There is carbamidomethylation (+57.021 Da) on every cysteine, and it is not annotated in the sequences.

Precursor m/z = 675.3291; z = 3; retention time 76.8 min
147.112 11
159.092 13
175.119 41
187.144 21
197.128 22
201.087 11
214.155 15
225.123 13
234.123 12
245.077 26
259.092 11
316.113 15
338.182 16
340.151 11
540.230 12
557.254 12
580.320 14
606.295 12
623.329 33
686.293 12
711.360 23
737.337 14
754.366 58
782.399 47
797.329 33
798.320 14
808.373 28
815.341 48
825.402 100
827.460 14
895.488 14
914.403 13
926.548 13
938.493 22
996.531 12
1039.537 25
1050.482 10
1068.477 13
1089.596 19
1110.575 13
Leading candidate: QIDEAEEVATIAMNK[Carbamyl]YR
How sure: 0.90
Could also be: n/a
Elemental formula: C85H138N24O31S | Theoretical neutral mass: 2022.9681 Da | Mass error: -1.3 ppm | Share of listed intensity explained: 72% | Backbone bonds with an ion: 11 of 16 | Source protein: Paramyosin (DPMN_112278, A0A9D4QQI0) | Taxon: Dreissena polymorpha
Peaks accounted for:
147.112 11 ?
159.092 13 ?
175.119 41 y1
187.144 21 ?
197.128 22 ?
201.087 11 internal EA
214.155 15 a2
225.123 13 b2-NH3
234.123 12 ?
245.077 26 internal DE
259.092 11 internal EE
316.113 15 internal DEA
338.182 16 y2
340.151 11 b3-NH3
540.230 12 b5-NH3
557.254 12 b5
580.320 14 ?
606.295 12 y4-NH3
623.329 33 y4
686.293 12 b6
711.360 23 ?
737.337 14 y5-NH3
754.366 58 y5
782.399 47 ?
797.329 33 b7-H2O
798.320 14 b7-NH3
808.373 28 y6-NH3
815.341 48 b7
825.402 100 y6
827.460 14 ?
895.488 14 ?
914.403 13 b8
926.548 13 ?
938.493 22 y7
996.531 12 ?
1039.537 25 y8
1050.482 10 ?
1068.477 13 b10-H2O
1089.596 19 ?
1110.575 13 y9

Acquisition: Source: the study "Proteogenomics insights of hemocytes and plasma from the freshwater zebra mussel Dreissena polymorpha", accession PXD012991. organism=Dreissena polymorpha. The protease here was trypsin. Instrument = Q Exactive.